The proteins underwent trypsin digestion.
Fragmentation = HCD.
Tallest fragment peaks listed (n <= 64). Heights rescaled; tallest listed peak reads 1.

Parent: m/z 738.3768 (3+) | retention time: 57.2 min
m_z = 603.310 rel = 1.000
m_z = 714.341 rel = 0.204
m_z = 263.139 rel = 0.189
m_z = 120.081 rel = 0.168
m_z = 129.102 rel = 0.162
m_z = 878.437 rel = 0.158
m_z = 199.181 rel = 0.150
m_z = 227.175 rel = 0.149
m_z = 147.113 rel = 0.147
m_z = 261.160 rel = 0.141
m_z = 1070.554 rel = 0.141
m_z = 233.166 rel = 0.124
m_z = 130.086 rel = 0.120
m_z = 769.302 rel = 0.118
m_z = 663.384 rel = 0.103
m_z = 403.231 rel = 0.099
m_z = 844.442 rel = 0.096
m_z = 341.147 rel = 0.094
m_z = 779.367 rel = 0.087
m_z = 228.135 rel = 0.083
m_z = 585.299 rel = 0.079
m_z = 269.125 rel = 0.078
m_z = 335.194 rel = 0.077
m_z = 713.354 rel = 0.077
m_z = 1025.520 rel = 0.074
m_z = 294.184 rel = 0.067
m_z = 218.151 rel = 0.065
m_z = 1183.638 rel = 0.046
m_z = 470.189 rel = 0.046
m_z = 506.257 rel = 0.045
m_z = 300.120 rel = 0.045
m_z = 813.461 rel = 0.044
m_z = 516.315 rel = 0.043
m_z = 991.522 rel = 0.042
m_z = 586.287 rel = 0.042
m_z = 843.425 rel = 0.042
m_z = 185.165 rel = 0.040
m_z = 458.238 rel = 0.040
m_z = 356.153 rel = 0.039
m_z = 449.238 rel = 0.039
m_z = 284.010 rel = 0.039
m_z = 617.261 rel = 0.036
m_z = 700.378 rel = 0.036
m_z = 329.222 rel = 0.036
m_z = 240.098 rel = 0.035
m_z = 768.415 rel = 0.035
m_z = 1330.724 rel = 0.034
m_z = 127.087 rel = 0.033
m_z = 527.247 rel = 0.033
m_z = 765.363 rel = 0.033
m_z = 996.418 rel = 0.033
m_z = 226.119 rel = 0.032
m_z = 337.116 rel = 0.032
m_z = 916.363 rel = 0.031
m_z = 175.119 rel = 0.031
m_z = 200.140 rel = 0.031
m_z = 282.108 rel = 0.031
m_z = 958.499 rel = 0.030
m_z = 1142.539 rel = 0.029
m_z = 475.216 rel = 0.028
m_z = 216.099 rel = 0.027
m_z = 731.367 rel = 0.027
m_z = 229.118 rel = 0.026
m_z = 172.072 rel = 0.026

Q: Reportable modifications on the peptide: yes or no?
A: Nope.

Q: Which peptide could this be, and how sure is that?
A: IIFPQDEPSDLNLQPGNSTK, 99%

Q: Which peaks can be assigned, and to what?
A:
- 120.081: immonium F
- 129.102: y1-H2O
- 130.086: y1-NH3
- 147.113: y1
- 172.072: int(GN)
- 199.181: a2
- 200.140: int(LN-CO)
- 226.119: int(PQ)
- 227.175: b2
- 228.135: int(LN)
- 229.118: int(DL)
- 233.166: int(IF-CO)
- 261.160: int(IF)
- 269.125: int(PGN)
- 282.108: int(PSD-H2O)
- 300.120: int(PSD)
- 335.194: y3
- 341.147: int(PQD)
- 449.238: y4
- 470.189: int(PQDE)
- 506.257: y5
- 527.247: int(PSDLN)
- 585.299: y6-H2O
- 586.287: y6-NH3
- 603.310: y6
- 713.354: y7-H2O
- 714.341: y7-NH3
- 731.367: y7
- 843.425: b7
- 844.442: y8
- 958.499: y9
- 1142.539: b10